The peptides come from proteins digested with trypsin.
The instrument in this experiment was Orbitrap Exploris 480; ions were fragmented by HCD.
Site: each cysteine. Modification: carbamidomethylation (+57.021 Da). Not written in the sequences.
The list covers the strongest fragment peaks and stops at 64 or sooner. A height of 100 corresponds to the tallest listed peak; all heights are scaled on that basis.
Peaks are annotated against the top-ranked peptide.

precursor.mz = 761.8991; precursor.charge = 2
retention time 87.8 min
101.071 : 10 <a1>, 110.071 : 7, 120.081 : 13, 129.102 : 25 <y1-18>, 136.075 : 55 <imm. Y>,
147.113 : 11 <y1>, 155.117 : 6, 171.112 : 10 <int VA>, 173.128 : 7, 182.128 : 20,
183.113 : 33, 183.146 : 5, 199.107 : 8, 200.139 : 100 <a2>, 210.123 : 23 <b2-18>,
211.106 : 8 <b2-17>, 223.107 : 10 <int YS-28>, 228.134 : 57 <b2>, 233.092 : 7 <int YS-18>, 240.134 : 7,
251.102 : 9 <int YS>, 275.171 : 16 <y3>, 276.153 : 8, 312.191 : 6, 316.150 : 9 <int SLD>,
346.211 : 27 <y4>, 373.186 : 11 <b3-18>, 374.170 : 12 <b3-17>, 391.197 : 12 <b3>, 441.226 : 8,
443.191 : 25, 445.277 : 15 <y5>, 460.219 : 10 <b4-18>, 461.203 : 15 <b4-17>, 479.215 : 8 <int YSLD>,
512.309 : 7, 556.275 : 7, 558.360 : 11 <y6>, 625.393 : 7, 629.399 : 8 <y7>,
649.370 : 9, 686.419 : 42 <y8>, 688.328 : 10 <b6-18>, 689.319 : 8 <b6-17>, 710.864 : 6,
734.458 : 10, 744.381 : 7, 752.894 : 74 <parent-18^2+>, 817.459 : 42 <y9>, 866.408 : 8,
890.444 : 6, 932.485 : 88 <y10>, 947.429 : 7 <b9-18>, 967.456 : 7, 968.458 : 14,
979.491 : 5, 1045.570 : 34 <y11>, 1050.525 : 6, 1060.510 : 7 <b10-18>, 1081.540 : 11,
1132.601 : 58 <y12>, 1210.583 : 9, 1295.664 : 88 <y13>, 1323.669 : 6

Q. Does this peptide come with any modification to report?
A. None to report.

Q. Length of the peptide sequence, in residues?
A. 15 amino acid residues.

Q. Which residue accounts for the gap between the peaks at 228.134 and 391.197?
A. The separation is 163.063, consistent with tyrosine (Y) at residue mass 163.063.

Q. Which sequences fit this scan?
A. QVYSLDMGALVAGAK, near certain, 99%

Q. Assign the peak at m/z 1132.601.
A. The ion y12 gives the peak at m/z 1132.601; it corresponds to the last 12 residues (SLDMGALVAGAK), charge 1+.